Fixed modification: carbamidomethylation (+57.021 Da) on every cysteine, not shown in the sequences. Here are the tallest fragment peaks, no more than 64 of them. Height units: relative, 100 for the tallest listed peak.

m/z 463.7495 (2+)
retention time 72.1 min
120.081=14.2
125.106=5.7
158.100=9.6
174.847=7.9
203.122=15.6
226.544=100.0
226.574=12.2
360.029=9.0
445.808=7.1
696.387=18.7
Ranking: {"MVFFNLR": 0.60}
Ions assigned: {"696.387": "y5", "203.122": "a2", "120.081": "imm F"}

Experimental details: The analysed material came from Fomitopsis pinicola. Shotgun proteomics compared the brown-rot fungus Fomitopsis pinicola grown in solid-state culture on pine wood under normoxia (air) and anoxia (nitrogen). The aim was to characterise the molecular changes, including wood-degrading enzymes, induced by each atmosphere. enzyme=trypsin. Tandem mass spectra were obtained on Orbitrap Exploris 480.